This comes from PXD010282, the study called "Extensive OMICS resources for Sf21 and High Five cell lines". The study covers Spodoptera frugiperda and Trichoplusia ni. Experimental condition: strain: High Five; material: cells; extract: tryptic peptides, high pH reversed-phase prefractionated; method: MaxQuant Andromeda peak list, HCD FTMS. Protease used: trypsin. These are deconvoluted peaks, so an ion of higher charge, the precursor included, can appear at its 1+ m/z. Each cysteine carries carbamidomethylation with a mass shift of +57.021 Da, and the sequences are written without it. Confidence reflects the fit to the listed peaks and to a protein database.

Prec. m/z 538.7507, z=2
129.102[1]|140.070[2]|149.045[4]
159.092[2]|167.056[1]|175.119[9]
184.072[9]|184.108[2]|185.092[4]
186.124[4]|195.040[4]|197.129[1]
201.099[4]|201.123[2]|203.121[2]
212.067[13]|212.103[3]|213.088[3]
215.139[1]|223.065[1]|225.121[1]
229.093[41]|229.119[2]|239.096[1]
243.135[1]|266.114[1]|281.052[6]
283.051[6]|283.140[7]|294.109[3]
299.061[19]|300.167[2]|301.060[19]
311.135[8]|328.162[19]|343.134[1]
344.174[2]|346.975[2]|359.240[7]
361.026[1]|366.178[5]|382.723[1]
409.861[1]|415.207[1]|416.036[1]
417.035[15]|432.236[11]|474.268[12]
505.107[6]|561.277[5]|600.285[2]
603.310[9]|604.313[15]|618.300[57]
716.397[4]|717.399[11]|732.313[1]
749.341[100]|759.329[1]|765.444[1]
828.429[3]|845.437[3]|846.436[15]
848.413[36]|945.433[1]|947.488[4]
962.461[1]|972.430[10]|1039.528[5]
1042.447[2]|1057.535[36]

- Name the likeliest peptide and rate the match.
  NNVMGEAWR (high, 99%)

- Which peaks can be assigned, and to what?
  159.092 = Imm-W | 175.119 = y1 | 201.099 = a2 | 212.067 = b2-NH3 | 229.093 = b2 | 300.167 = a3 | 311.135 = b3-NH3 | 328.162 = b3 | 344.174 = y2-NH3 | 415.207 = y3-NH3 | 432.236 = y3 | 561.277 = y4 | 600.285 = y5-H2O | 618.300 = y5 | 732.313 = y6-NH3 | 749.341 = y6 | 848.413 = y7 | 945.433 = y8-NH3 | 962.461 = y8